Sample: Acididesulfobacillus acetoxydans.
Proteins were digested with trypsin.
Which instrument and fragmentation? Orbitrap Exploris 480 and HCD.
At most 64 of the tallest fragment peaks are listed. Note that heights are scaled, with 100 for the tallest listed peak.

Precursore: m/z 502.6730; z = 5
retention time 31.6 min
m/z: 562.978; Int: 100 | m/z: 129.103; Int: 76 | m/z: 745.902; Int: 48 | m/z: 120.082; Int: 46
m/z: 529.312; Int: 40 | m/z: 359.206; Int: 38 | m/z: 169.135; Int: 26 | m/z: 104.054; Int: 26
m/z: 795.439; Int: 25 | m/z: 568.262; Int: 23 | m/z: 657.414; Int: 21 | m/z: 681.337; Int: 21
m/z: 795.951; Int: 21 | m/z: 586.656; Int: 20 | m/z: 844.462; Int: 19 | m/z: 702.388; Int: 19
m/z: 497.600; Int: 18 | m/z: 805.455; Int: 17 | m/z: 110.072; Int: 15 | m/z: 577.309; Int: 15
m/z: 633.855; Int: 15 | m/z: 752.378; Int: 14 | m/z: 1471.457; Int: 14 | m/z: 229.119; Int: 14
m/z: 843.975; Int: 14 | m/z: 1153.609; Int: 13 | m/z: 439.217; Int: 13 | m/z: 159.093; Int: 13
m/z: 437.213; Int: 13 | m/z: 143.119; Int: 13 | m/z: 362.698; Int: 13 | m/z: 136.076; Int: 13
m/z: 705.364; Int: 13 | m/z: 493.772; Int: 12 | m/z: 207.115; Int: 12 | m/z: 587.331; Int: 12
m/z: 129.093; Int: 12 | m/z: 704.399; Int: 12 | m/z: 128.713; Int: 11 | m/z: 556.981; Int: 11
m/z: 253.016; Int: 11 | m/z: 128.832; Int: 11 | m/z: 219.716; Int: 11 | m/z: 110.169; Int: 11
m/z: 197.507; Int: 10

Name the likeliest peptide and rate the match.
MGHIELAAPVSHIWYFKGIPSR (prob. 99%)

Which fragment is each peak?
562.978 [y14+++]; 745.902 [y12++]; 120.082 [Imm-F]; 529.312 [y5+]; 359.206 [y3+]; 104.054 [Imm-M]; 795.439 [y13++]; 568.262 [b5+]; 657.414 [y6+]; 681.337 [b6+]; 586.656 [y15+++]; 702.388 [y11++]; 497.600 [y12+++]; 110.072 [Imm-H]; 577.309 [y9++]; 633.855 [y10++]; 752.378 [b7+]; 843.975 [y14++]; 1153.609 [y9+]; 439.217 [b4+]; 159.093 [Imm-W]; 437.213 [internal-GHIE]; 136.076 [Imm-Y]